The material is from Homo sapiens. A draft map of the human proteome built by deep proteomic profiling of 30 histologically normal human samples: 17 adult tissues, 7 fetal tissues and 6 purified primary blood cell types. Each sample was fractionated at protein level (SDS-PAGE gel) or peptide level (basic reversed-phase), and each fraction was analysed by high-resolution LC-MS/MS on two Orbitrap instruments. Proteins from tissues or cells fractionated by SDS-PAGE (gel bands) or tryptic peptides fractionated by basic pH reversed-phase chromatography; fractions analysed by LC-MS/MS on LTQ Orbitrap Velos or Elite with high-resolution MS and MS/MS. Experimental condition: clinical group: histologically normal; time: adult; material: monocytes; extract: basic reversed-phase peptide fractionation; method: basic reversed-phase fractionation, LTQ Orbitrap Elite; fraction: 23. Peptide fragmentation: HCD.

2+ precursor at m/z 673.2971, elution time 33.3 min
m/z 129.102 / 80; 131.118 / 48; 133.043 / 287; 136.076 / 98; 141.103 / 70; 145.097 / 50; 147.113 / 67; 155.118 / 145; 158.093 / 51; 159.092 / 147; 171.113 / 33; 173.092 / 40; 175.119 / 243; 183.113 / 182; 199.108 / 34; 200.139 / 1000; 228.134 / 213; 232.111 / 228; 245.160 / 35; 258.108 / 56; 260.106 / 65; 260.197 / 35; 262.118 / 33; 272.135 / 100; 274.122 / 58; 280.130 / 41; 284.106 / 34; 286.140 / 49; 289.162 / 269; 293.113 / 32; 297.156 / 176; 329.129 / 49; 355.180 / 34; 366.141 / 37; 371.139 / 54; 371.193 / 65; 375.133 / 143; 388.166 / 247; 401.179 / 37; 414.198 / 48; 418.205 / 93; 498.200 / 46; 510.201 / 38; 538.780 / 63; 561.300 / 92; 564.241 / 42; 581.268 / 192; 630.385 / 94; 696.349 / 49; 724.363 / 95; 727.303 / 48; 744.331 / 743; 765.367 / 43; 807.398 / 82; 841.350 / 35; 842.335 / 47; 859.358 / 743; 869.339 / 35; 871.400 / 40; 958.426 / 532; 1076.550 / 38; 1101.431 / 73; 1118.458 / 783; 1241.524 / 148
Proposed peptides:
* NLC[+57.0215]VDYYENR: very strong
Modifications: carbamidomethylation on C3
Calculated monoisotopic mass: 1344.5769 Da
Precursor error: +2.1 ppm
Explained intensity: 72%
Backbone bonds with an ion: 8 of 9
From protein: Cytoplasmic FMR1-interacting protein 1 (CYFIP1, Q7L576)
Location: 243-252
Taxon: Homo sapiens
Peak labels:
| m/z | ion |
|---|---|
| 175.119 | y1 |
| 289.162 | y2 |
| 418.205 | y3 |
| 581.268 | y4 |
| 744.331 | y5 |
| 859.358 | y6 |
| 958.426 | y7 |
| 1118.458 | y8 |
| 228.134 | b2 |
| 388.166 | b3 |
| 158.093 | y1-NH3 |
| 272.135 | y2-NH3 |
| 401.179 | y3-NH3 |
| 564.241 | y4-NH3 |
| 727.303 | y5-NH3 |
| 841.350 | y6-H2O |
| 842.335 | y6-NH3 |
| 1101.431 | y8-NH3 |
| 371.139 | b3-NH3 |
| 200.139 | a2 |
| 232.111 | int. C[+57.0215]V-CO |
| 260.106 | int. C[+57.0215]V |
| 274.122 | int. LC[+57.0215] |
| 293.113 | int. YE |
| 375.133 | int. C[+57.0215]VD |
| 133.043 | C(cam) immonium |
| 136.076 | Y immonium |